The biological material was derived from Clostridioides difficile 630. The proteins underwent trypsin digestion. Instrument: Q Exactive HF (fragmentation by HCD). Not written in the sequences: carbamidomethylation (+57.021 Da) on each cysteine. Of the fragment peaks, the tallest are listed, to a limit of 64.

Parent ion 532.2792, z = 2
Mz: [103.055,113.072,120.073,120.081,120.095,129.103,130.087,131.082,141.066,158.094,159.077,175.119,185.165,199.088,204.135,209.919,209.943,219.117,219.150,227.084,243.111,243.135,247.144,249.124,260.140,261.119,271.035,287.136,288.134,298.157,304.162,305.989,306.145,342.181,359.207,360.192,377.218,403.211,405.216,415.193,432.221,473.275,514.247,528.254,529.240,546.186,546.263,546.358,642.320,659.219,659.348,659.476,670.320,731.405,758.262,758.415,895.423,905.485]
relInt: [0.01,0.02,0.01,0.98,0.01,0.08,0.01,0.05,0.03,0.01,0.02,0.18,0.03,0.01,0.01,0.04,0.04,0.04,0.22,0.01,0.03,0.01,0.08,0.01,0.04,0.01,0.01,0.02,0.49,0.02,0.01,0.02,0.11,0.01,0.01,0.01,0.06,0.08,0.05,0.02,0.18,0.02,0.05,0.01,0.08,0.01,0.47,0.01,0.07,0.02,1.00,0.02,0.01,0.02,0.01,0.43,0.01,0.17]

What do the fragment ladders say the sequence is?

A precursor at m/z 532.2792 with charge 2+ means a neutral mass of 1062.544 Da.

From the C-terminus, the y series, with water plus one proton (19.018) as its origin:
y1 175.119: +156.101 = R
y2 304.162: +129.043 = E
y? 432.221: +128.059 = a mass that would fit Q, or A + G
y? 546.263: +114.042 = N
y? 659.348: +113.085 = L/I
y? 758.415: +99.067 = V
y? 905.485: +147.070 = F
From the last y ion to the intact peptide (MH+): 158.07 = a mass that would fit A + S, or G + T

b fragments, read from the N-terminus, starting with one proton (1.007):
b2 159.077: +158.070 = a mass that would fit A + S, or G + T
b3 306.145: +147.068 = F
b4 405.216: +99.071 = V

These singly charged ions give only part of the sequence: <158.070>FVLN<128.059>ER. L = Leu or Ile.

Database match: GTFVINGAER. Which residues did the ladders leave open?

158.070: GT, 158.069 by calculation
128.059: GA, 128.059 by calculation
Calculated mass 1062.546 Da; observed 1062.544 Da.

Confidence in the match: confident
Peaks accounted for: 659.348 is y6, 120.081 is imm F, 288.134 is b3-H2O, 546.263 is y5, 758.415 is y7, 219.150 is internal FV-CO, 432.221 is y4, 175.119 is y1, 905.485 is y8, 306.145 is b3, 247.144 is internal FV, 529.240 is y5-NH3, 642.320 is y6-NH3, 377.218 is a4, 131.082 is a2, 405.216 is b4, 141.066 is b2-H2O, 243.111 is internal NGA, 159.077 is b2, 287.136 is y2-NH3, 415.193 is y4-NH3, 304.162 is y2, 158.094 is y1-NH3, 528.254 is y5-H2O, 249.124 is internal TF